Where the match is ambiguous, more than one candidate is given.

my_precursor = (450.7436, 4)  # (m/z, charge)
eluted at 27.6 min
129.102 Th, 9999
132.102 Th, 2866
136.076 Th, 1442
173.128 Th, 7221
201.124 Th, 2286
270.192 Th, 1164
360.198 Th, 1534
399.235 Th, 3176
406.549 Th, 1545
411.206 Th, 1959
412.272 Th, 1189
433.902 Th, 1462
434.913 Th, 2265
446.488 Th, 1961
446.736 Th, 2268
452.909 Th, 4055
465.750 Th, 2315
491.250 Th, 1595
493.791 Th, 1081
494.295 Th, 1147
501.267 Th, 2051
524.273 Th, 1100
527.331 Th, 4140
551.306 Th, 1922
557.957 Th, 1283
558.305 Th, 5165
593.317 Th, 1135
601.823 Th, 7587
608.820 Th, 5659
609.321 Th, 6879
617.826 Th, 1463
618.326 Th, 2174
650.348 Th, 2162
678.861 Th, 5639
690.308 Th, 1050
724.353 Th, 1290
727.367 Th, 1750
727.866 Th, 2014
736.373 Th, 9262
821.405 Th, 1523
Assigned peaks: 360.198: y4, 465.750: y8²⁺, 558.305: y10²⁺, 601.823: y11²⁺, 650.348: y12²⁺, 433.902: y12³⁺, 678.861: y13²⁺, 452.909: y13³⁺, 736.373: y14²⁺, 491.250: y14³⁺, 524.273: y15³⁺, 557.957: y16³⁺, 501.267: b5, 727.367: y14-H2O²⁺, 727.866: y14-NH3²⁺, 446.488: parent-NH3⁴⁺, 173.128: TV-CO internal, 201.124: TV internal, 446.736: parent-NH3⁴⁺ 13C
Candidates, best first: {"KTVDGPSGKLWRDGRGA": "high, 99%"}
Calculated monoisotopic mass: 1798.9438 Da
Error: +0.8 ppm
Intensity explained: 53%
Backbone bonds with an ion: 9 of 16
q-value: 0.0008
Source protein: Glyceraldehyde-3-phosphate dehydrogenase (GAPDH, P04406)
Protein positions: 186-202

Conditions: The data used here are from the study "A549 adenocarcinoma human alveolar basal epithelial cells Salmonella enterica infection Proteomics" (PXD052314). Species in the dataset: Escherichia coli and Homo sapiens. Conditions of this sample: strain: A549; material: cells. There was no protease digestion in this experiment. The fragmentation method was HCD, and the measurements were made on Orbitrap Exploris 480.